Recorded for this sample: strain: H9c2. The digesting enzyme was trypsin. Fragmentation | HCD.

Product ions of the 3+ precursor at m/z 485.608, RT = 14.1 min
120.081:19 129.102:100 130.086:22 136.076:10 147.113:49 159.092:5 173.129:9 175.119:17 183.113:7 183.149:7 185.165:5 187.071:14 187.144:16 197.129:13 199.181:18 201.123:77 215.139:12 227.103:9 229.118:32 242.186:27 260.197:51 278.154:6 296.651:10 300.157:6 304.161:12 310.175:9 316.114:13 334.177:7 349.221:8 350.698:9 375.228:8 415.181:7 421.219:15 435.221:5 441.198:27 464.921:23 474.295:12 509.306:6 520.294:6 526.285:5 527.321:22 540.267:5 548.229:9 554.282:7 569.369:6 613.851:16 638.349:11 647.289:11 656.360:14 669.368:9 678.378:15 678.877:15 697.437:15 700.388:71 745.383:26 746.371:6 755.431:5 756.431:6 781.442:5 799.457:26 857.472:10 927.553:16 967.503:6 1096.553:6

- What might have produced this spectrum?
  VEGEIKVPEVDIK
Match confidence: 98%
Competing matches: none found

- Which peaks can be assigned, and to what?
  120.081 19 unassigned
129.102 100 y1-H2O
130.086 22 y1-NH3
136.076 10 unassigned
147.113 49 y1
159.092 5 unassigned
173.129 9 unassigned
175.119 17 unassigned
183.113 7 unassigned
183.149 7 unassigned
185.165 5 unassigned
187.071 14 int. EG
187.144 16 unassigned
197.129 13 int. VP
199.181 18 unassigned
201.123 77 a2
215.139 12 unassigned
227.103 9 int. PE
229.118 32 b2
242.186 27 y2-H2O
260.197 51 y2
278.154 6 unassigned
296.651 10 unassigned
300.157 6 int. GEI
304.161 12 unassigned
310.175 9 unassigned
316.114 13 int. EGE
334.177 7 unassigned
349.221 8 unassigned
350.698 9 y6^2+
375.228 8 y3
415.181 7 b4
421.219 15 unassigned
435.221 5 unassigned
441.198 27 int. PEVD
464.921 23 unassigned
474.295 12 y4
509.306 6 unassigned
520.294 6 unassigned
526.285 5 unassigned
527.321 22 unassigned
540.267 5 unassigned
548.229 9 unassigned
554.282 7 int. PEVDI
569.369 6 unassigned
613.851 16 y11^2+
638.349 11 b6-H2O
647.289 11 unassigned
656.360 14 b6
669.368 9 y12-H2O^2+
678.378 15 y12^2+
678.877 15 y12^2+ isotope
697.437 15 unassigned
700.388 71 y6
745.383 26 unassigned
746.371 6 unassigned
755.431 5 b7
756.431 6 unassigned
781.442 5 y7-H2O
799.457 26 y7
857.472 10 unassigned
927.553 16 y8
967.503 6 unassigned
1096.553 6 unassigned

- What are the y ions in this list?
  y1, y2, y3, y4, y6, y7, y8, y11 and y12.